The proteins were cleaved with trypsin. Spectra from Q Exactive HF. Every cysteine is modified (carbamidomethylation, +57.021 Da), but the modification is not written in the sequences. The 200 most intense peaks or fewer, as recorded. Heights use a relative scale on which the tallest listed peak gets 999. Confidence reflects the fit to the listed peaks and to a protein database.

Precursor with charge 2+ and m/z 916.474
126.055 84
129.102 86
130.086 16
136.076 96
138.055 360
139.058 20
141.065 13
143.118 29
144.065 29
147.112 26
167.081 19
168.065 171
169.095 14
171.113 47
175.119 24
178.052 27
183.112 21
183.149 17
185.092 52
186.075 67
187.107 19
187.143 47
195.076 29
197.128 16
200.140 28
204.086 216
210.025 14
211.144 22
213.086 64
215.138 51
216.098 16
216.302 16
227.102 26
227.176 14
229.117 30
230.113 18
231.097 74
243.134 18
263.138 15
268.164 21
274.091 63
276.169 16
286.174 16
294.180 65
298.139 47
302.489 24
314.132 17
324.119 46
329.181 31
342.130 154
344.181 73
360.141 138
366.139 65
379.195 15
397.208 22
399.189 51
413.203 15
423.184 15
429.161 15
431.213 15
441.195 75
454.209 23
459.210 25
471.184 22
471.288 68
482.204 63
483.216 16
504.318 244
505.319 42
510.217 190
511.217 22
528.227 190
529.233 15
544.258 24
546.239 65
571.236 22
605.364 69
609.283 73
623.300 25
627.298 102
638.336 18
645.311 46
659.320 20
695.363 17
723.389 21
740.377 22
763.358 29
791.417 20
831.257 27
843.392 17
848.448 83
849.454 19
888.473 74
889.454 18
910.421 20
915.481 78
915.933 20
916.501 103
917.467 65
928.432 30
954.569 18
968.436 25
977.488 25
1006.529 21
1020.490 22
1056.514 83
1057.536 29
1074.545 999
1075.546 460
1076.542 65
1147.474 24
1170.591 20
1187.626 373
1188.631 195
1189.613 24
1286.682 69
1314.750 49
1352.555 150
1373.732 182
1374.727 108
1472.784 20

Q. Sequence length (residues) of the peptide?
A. Its length is 17 residues.

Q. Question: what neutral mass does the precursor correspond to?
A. Neutral mass = 2 × (m/z − 1.00728) = 1830.933 Da.

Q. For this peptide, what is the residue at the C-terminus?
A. It is lysine (K).

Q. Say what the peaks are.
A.
1074.545,y10
1075.546,y10 13C
1187.626,y11
504.318,y4
1188.631,y11 13C
528.227,b5-H2O
1373.732,y13
342.130,b3-H2O
360.141,b3
1374.727,y13 13C
627.298,b6-H2O
129.102,y1-H2O
1056.514,y10-H2O
848.448,y8
441.195,b4-H2O
231.097,b2
1286.682,y12
605.364,y5
546.239,b5
1076.542,y10 13C2
294.180,y2
213.086,b2-H2O
645.311,b6
505.319,y4 13C
229.117,internal Q(+0.98)V
1057.536,y10-NH3
147.112,y1
227.102,internal PE
459.210,b4
977.488,y9
740.377,b7-H2O
211.144,internal LP
397.208,internal LPEG
571.236,internal PEGGET
268.164,internal VSV-H2O
791.417,y7
1170.591,y11-NH3
1472.784,y14
849.454,y8 13C
187.107,internal VS
183.149,internal LP-CO
286.174,internal VSV
130.086,y1-NH3
276.169,y2-H2O
529.233,b5-H2O 13C
431.213,a4
169.095,internal VS-H2O

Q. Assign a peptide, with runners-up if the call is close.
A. Q(+0.98)TQ(+0.98)VSVLPEGGETPLFK, probability 99%

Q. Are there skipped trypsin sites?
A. It has none.

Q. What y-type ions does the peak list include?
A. y1, y2, y4, y5, y7, y8, y9, y10, y11, y12, y13 and y14.